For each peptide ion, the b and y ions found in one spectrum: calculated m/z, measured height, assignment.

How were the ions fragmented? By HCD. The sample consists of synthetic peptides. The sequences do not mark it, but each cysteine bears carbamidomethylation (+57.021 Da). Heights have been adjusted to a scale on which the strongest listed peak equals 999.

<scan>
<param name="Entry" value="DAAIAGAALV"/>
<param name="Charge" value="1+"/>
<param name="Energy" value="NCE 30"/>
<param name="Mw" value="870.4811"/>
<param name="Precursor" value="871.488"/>
<mz_array>187.071 231.170 258.108 371.193 442.230 499.251 570.288 641.325</mz_array>
<intensity_array>160 120 999 579 330 420 939 879</intensity_array>
<ann>"b2" "y2" "b3" "b4" "b5" "b6" "b7" "b8"</ann>
</scan>

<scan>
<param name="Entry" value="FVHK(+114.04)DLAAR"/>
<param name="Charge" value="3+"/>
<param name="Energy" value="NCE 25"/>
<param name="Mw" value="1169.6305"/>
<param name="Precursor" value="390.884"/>
<mz_array>159.100 175.119 215.642 246.156 247.144 313.674 317.193 371.188 384.203 394.225 427.730 430.277 462.754 463.248 512.288 545.304 741.368 787.442</mz_array>
<intensity_array>20 120 40 340 140 30 999 80 220 100 80 430 989 400 410 370 60 110</intensity_array>
<ann>"y3 2+" "y1" "y4 2+" "y2" "b2" "b4 2+" "y3" "b5 2+" "b3" "y6 2+" "b6 2+" "y4" "y7 2+" "b7 2+" "y8 2+" "y5" "b5" "y6"</ann>
</scan>

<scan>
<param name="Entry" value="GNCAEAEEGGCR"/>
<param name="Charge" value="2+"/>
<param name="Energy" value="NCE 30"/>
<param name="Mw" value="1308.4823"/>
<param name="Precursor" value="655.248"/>
<mz_array>172.072 175.119 332.102 335.150 392.171 403.139 449.193 532.182 569.716 578.235 603.219 707.278 732.262 778.315 907.357 978.395 1138.425</mz_array>
<intensity_array>130 50 320 40 80 70 420 70 160 410 40 539 20 999 939 619 130</intensity_array>
<ann>"b2" "y1" "b3" "y2" "y3" "b4" "y4" "b5" "y10 2+" "y5" "b6" "y6" "b7" "y7" "y8" "y9" "y10"</ann>
</scan>

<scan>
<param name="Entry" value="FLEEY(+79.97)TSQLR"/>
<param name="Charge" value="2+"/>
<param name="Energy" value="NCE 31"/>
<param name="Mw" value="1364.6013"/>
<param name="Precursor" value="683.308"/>
<mz_array>175.119 261.160 288.203 390.202 416.262 488.710 503.294 519.245 553.232 604.341 609.774 847.371 976.414 1105.456 1218.540</mz_array>
<intensity_array>410 919 280 340 130 30 470 260 50 639 220 759 999 699 130</intensity_array>
<ann>"y1" "b2" "y2" "b3" "y3" "y7 2+" "y4" "b4" "y8 2+" "y5" "y9 2+" "y6" "y7" "y8" "y9"</ann>
</scan>

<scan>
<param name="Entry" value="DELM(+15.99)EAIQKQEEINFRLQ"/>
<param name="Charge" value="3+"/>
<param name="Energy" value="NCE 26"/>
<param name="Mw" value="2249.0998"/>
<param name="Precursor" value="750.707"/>
<mz_array>147.076 245.077 260.160 358.161 395.732 416.262 505.196 563.330 601.790 634.239 652.852 666.311 677.373 705.276 716.881 730.832 773.423 790.457 808.941 818.360 873.463 919.500 946.980 1003.522 1048.542 1176.601</mz_array>
<intensity_array>918 891 189 324 54 189 243 351 189 162 594 243 999 297 351 189 567 540 540 297 999 513 945 378 297 135</intensity_array>
<ann>"y1" "b2" "y2" "b3" "y6 2+" "y3" "b4" "y4" "b10 2+" "b5" "y10 2+" "b11 2+" "y5" "b6" "y11 2+" "b12 2+" "y12 2+" "y6" "y13 2+" "b7" "y14 2+" "y7" "y15 2+" "y16 2+" "y8" "y9"</ann>
</scan>

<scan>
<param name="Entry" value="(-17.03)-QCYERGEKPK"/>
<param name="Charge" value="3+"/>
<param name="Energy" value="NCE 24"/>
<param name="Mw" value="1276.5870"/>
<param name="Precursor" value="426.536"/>
<mz_array>147.113 244.166 272.070 279.666 357.716 360.642 372.261 422.238 435.133 503.769 558.325 564.176 566.248 583.785 906.341</mz_array>
<intensity_array>30 60 290 10 320 20 30 539 60 999 60 10 50 30 40</intensity_array>
<ann>"y1" "y2" "b2" "y5 2+" "y6 2+" "b5 2+" "y3" "y7 2+" "b3" "y8 2+" "y5" "b4" "b9 2+" "y9 2+" "b7"</ann>
</scan>

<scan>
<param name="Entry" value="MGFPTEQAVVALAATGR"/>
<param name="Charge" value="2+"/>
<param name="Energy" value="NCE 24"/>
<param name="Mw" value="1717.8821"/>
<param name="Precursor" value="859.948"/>
<mz_array>175.119 189.069 333.188 336.138 404.225 475.262 534.238 588.346 659.383 663.281 692.383 758.452 765.917 791.339 857.520 862.376 928.557 961.445 1056.616 1060.513 1131.550 1185.659 1244.634 1286.706 1383.759</mz_array>
<intensity_array>20 20 50 60 80 80 20 70 130 50 999 190 200 50 180 40 180 50 160 20 30 60 20 50 130</intensity_array>
<ann>"y1" "b2" "y3" "b3" "y4" "y5" "b5" "y6" "y7" "b6" "y14 2+" "y8" "y15 2+" "b7" "y9" "b8" "y10" "b9" "y11" "b10" "b11" "y12" "b12" "y13" "y14"</ann>
</scan>

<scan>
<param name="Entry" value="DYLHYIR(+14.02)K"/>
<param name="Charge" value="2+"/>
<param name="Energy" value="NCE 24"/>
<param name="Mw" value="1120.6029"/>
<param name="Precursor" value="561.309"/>
<mz_array>279.098 317.230 365.722 392.182 422.264 430.314 488.256 503.795 529.241 593.377 692.304 730.436 805.388 843.520</mz_array>
<intensity_array>500 90 999 130 789 170 320 999 350 709 150 859 40 180</intensity_array>
<ann>"b2" "y2" "y5 2+" "b3" "y6 2+" "y3" "b7 2+" "y7 2+" "b4" "y4" "b5" "y5" "b6" "y6"</ann>
</scan>

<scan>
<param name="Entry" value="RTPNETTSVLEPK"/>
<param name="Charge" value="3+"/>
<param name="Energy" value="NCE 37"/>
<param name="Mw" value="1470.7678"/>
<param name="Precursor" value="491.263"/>
<mz_array>147.113 187.108 235.130 244.166 258.156 299.651 350.175 373.208 469.252 486.292 585.361 598.294 663.338 672.393 699.342 773.440 874.488 887.422 986.490</mz_array>
<intensity_array>160 70 10 999 260 30 30 60 549 220 130 519 50 250 100 170 40 40 10</intensity_array>
<ann>"y1" "y3 2+" "b4 2+" "y2" "b2" "b5 2+" "b6 2+" "y3" "b4" "y4" "y5" "b5" "b12 2+" "y6" "b6" "y7" "y8" "b8" "b9"</ann>
</scan>

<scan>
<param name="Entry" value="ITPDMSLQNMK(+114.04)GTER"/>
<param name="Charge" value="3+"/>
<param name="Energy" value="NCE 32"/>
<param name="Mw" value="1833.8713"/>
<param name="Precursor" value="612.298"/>
<mz_array>175.119 215.139 304.162 352.688 405.209 418.208 462.231 475.230 539.259 595.801 639.317 687.331 704.369 704.837 762.351 810.877 835.409 861.401 949.452 1077.511 1190.595 1277.627 1408.667 1523.694</mz_array>
<intensity_array>170 519 60 80 70 130 999 40 30 50 100 20 579 80 90 380 340 40 559 460 190 230 80 80</intensity_array>
<ann>"y1" "b2" "y2" "y5 2+" "y3" "y6 2+" "y4" "y7 2+" "y8 2+" "y9 2+" "y10 2+" "b11 2+" "y5" "y11 2+" "y12 2+" "y13 2+" "y6" "y14 2+" "y7" "y8" "y9" "y10" "y11" "y12"</ann>
</scan>

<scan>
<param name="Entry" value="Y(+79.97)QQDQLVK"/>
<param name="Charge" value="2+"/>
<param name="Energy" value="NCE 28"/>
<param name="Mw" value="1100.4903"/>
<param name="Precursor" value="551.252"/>
<mz_array>147.113 246.181 359.265 372.096 429.738 487.324 500.154 602.351 615.181 730.409 743.240 856.324 858.468 955.392</mz_array>
<intensity_array>440 260 150 400 70 140 100 410 50 999 40 70 40 20</intensity_array>
<ann>"y1" "y2" "y3" "b2" "y7 2+" "y4" "b3" "y5" "b4" "y6" "b5" "b6" "y7" "b7"</ann>
</scan>

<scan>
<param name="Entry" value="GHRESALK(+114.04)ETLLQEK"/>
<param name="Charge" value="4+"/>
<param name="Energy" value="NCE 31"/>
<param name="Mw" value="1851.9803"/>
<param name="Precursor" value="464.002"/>
<mz_array>147.113 195.088 240.619 259.153 276.155 284.135 315.695 319.654 374.860 376.196 404.214 408.542 446.237 480.231 497.265 517.298 561.786 567.263 599.327 612.310 630.382 638.300 668.852 731.430 751.385 860.472 993.522</mz_array>
<intensity_array>210 80 40 60 230 60 30 170 70 220 220 60 50 30 100 999 120 50 50 140 460 250 70 290 340 90 30</intensity_array>
<ann>"y1" "b2" "b4 2+" "y4 2+" "y2" "b5 2+" "y5 2+" "b6 2+" "b9 3+" "b7 2+" "y3" "b10 3+" "b11 3+" "b4" "b8 2+" "y4" "b9 2+" "b5" "y14 3+" "b10 2+" "y5" "b6" "b11 2+" "y6" "b7" "y7" "b8"</ann>
</scan>

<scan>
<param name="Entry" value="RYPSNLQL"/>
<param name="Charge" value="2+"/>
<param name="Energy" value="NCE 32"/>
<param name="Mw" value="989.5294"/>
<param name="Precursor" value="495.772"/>
<mz_array>132.102 260.160 320.172 366.195 504.257 618.299 731.383 859.442</mz_array>
<intensity_array>80 50 120 50 80 999 370 140</intensity_array>
<ann>"y1" "y2" "b2" "b6 2+" "b4" "b5" "b6" "b7"</ann>
</scan>